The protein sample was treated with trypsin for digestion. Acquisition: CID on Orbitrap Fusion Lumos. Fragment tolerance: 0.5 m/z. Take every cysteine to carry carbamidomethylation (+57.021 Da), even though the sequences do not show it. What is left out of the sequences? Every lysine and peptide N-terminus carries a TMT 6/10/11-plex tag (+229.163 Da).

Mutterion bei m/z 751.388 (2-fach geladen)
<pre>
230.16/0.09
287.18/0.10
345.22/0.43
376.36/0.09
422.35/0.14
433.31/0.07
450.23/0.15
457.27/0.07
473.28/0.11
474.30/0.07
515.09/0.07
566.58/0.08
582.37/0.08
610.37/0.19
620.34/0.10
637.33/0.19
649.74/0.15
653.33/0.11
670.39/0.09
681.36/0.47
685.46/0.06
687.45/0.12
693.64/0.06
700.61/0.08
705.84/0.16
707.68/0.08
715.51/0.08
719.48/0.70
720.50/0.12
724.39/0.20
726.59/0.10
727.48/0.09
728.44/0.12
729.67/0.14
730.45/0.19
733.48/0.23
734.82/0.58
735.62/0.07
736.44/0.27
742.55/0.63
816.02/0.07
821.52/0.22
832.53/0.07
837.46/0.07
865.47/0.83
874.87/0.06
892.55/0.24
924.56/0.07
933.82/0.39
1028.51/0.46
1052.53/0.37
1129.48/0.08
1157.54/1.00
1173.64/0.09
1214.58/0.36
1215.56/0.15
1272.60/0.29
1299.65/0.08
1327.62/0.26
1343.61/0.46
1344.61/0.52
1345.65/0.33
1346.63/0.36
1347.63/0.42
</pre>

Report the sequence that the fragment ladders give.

From precursor m/z 751.388 and charge 2+, the neutral mass comes to 1500.761 Da.

Reading the y ions from the C-terminus, with water plus a proton (19.018) as the start:
y 345.22: +326.20 = perhaps Y + Y
y 474.30: +129.08 = E
y 637.33: +163.03 = Y
y 821.52: +184.19 = possibly A + L/I, or P + S
y 892.55: +71.03 = A
y 1052.53: +159.98 = C(+57.02)
y 1215.56: +163.03 = Y
From the final y ion to the whole peptide (MH+): 286.21 = G with the terminal +229.16

Beginning at a proton (1.007), read the b ions from the N-terminus:
b1 287.18: +286.17 = G with the terminal +229.16
b2 450.23: +163.05 = Y
b3 610.37: +160.14 = C(+57.02)
b4 681.36: +70.99 = A
b6 865.47: +184.11 = possibly A + L/I, or P + S
b7 1028.51: +163.04 = Y
b8 1157.54: +129.03 = E
b9 1214.58: +57.04 = G
b10 1327.62: +113.04 = L/I
Last b ion to whole peptide (MH+, less water): 156.14 = R

Reading, N- to C-terminus: GYCA[184.11]YEGLR (unresolved stretches are given as masses). L is written for L/I.

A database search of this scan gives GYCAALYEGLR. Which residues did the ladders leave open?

- AL: calculated 184.121, observed 184.11
Total: 1500.760 Da calculated, 1500.761 Da from the precursor.

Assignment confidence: 99%
Fragment matches: {"287.18": "b1", "345.22": "y3", "422.35": "a2", "450.23": "b2", "457.27": "y4-NH3", "474.30": "y4", "582.37": "a3", "610.37": "b3", "620.34": "y5-NH3", "637.33": "y5", "653.33": "a4", "681.36": "b4", "724.39": "a5", "733.48": "y6-NH3", "742.55": "prec-H2O++", "821.52": "y7", "837.46": "a6", "865.47": "b6", "892.55": "y8", "1028.51": "b7", "1052.53": "y9", "1129.48": "a8", "1157.54": "b8", "1214.58": "b9", "1215.56": "y10", "1299.65": "a10", "1327.62": "b10"}